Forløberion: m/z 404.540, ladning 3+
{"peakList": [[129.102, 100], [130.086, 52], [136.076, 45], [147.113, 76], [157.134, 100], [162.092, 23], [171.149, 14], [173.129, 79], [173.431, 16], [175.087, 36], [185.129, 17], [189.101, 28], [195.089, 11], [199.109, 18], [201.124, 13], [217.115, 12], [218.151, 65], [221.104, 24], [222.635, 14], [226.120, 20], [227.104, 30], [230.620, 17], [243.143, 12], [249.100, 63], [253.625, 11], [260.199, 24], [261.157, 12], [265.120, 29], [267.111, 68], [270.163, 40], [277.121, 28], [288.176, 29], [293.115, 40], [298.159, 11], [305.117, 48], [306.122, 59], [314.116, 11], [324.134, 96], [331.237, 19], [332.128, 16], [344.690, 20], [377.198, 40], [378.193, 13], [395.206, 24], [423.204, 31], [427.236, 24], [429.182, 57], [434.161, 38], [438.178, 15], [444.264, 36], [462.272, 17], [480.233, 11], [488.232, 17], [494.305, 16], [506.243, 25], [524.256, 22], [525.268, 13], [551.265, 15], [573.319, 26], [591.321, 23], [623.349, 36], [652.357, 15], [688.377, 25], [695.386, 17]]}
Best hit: EHGVTPEW[+15.9949]IK
How sure: 0.90
Elemental formula: C55H82N14O17; Cleavages seen: 8 of 9; From protein: Acetyl-CoA C-acetyltransferase (atoB, D5RE94); Protein positions: 334-343; Order not shown by the fragments: E1-H2
Explained peaks: 129.102 y1-18, 130.086 y1-17, 147.113 y1, 249.100 b2-18, 253.625 b5-18^2, 260.199 y2, 267.111 b2, 306.122 b3-18, 324.134 b3, 344.690 y5^2, 395.206 a4, 423.204 b4, 429.182 PEW[+15.9949] internal, 444.264 y3-18, 462.272 y3, 506.243 b5-18, 524.256 b5, 573.319 y4-18, 591.321 y4, 688.377 y5

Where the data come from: organism=Fusobacterium nucleatum subsp. nucleatum ATCC 23726. Sample details: strain: ATCC 23726. Enzymatic digestion was performed using trypsin. Instrument and fragmentation method: Orbitrap Fusion, HCD.